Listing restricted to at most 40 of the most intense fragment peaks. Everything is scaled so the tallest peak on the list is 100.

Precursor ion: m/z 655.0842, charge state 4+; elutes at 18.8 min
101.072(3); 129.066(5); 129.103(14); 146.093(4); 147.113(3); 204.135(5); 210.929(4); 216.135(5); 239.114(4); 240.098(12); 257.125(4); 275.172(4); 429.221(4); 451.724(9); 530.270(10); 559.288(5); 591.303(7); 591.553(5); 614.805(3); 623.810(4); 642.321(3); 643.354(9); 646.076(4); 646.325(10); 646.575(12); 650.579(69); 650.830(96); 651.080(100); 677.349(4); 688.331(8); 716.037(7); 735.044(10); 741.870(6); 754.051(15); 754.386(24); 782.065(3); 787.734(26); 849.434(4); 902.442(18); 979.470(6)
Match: (ac)-SWRGRNTTIKEESKPEQC(cam)LAGK
Assignment confidence: 0.90
Modified residues: acetylation on the N-terminus and carbamidomethylation on C18 | Molecular formula: C110H181N35O37S | Backbone bonds with an ion: 8 of 21 | Species: Homo sapiens | Precursor neutral mass: 2616.308 Da | Stretches of unproven order: S1-R3, G4-K10, S13-K14, P15-L19
Annotation: 101.072 is Q immonium, 129.066 is internal-AG, 129.103 is y1-H2O, 147.113 is y1, 204.135 is y2, 216.135 is internal-SK, 275.172 is y3, 429.221 is internal-GRNT, 451.724 is y8++, 559.288 is y10++, 614.805 is y11-H2O++, 623.810 is y11++, 650.579 is precursor-H2O++++, 650.830 is precursor-NH3++++, 651.080 is precursor-NH3++++ iso1, 677.349 is b11-H2O++, 688.331 is y12++, 716.037 is y19+++, 741.870 is b12-H2O++, 849.434 is b14-H2O++, 902.442 is y8

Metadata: Biological source: Homo sapiens. Experimental condition: strain: U2OS; material: cells; method: Q Exactive HF; fraction: F3. Fragmentation used: HCD.